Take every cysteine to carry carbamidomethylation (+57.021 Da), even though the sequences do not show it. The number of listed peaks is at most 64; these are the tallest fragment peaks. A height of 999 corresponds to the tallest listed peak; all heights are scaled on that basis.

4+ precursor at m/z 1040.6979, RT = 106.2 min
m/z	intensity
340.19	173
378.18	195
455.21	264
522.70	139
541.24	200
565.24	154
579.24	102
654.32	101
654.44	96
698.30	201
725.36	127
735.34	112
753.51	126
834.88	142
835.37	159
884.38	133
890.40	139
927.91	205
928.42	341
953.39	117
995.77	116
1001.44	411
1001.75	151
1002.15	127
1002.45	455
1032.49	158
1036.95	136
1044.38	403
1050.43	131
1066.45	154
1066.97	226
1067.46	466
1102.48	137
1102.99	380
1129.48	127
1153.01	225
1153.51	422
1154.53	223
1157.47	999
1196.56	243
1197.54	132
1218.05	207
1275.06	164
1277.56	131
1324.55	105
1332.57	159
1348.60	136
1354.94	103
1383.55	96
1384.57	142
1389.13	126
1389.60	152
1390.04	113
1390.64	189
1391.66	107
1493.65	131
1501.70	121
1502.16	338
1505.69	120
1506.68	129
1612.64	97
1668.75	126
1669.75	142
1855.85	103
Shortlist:
* VSMEDAHNCIPELDN(+0.98)ETAMFSVYDGHGGEEVALYCAK, 0.65
* VSMEDAHNCIPELDNETAMFSVYDGHGGEEVALYCAK as its M+1 isotope, 0.20
* something unlisted, 0.15
The 1 Da shift has two readings: isotope or deamidation.
Protein's organism: Cricetulus griseus
Precursor neutral mass: 4158.762 Da
Peak labels, assuming the first: {"378.18": "y3", "541.24": "y4", "654.32": "y5", "725.36": "y6", "1196.56": "y11", "1390.64": "y13", "1505.69": "y14", "1668.75": "y15", "834.88": "y15 2+", "927.91": "y17 2+", "1001.44": "y18 2+", "1066.97": "y19 2+", "1102.48": "y20 2+", "735.34": "y20 3+", "1153.01": "y21 2+", "1275.06": "y23 2+", "1332.57": "y24 2+", "1389.13": "y25 2+", "1502.16": "y27 2+", "1044.38": "b9", "522.70": "b9 2+", "1157.47": "b10", "579.24": "b10 2+", "1383.55": "b12", "1493.65": "y27-NH3 2+", "1129.48": "a10", "340.19": "int. IPE", "455.21": "int. PELD", "928.42": "y17 2+ iso1", "1153.51": "y21 2+ iso1", "1669.75": "y15 iso1"}

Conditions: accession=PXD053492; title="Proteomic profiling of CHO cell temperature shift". The sample was taken from Cricetulus griseus. The sample: strain: CHO-K1 (monoclonal antibody producing); material: cells; medium: SFM-II; treatment: 37 °C (no shift). Peptides were generated by digestion with trypsin. Note that the data were acquired on Orbitrap Eclipse with HCD fragmentation.